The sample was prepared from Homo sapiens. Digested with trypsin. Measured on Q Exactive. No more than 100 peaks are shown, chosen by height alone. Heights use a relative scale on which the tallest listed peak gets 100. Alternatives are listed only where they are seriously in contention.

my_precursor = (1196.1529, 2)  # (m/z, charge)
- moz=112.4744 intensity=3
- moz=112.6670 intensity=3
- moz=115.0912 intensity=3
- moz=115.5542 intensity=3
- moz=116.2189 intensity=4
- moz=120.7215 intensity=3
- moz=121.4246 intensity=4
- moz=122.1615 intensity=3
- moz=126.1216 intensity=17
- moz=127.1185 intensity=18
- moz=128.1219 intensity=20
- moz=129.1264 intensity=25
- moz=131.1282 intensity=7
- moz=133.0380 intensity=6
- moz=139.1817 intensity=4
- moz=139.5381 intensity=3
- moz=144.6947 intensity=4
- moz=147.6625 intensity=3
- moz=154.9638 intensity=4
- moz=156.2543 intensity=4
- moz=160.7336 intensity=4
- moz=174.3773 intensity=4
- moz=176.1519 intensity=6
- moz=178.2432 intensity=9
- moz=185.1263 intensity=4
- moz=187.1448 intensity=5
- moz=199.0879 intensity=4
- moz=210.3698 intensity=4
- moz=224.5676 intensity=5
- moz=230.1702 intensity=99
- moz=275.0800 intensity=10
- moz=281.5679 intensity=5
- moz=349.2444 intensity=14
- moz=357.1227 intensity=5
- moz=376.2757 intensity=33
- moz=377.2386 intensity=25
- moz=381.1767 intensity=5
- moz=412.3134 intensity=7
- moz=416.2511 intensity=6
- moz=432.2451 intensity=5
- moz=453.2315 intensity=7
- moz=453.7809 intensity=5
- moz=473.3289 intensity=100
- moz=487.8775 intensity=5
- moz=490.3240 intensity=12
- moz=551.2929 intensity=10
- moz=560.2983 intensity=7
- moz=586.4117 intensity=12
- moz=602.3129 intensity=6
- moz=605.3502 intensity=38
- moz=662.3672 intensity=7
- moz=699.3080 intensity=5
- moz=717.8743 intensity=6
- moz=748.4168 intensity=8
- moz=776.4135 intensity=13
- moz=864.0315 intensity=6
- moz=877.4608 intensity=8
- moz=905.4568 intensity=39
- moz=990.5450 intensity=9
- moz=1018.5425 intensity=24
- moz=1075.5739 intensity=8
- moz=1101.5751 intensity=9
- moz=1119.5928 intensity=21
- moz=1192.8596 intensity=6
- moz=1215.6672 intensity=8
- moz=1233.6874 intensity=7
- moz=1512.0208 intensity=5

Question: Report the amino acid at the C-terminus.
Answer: K (lysine).

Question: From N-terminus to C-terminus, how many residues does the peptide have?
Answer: Residues: 17.

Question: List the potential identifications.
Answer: [TMT6plex]-FLDGNELTLADC[Carbamidomethyl]NLLPK[TMT6plex]
How sure: confident, 99%

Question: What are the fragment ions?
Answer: 376.2757: y1 | 473.3289: y2 | 586.4117: y3 | 377.2386: b1 | 490.3240: b2 | 605.3502: b3 | 662.3672: b4 | 776.4135: b5 | 905.4568: b6 | 1018.5425: b7 | 1119.5928: b8 | 1101.5751: b8-H2O | 349.2444: a1 | 748.4168: a5 | 877.4608: a6 | 990.5450: a7 | 275.0800: internal-C[Carbamidomethyl]N | 230.1702: whole tag | 126.1216: reporter ion | 127.1185: reporter ion | 128.1219: reporter ion | 129.1264: reporter ion

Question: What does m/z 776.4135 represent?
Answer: It is b5 at m/z 776.4135: the first 5 residues (FLDGN), charge 1+.

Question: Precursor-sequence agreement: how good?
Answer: Error in ppm: -0.4 (calculated m/z 1196.1533).

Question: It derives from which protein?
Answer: Chloride intracellular channel protein 1 (CLIC1, O00299), residues 167 to 183.

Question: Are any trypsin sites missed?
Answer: It has none.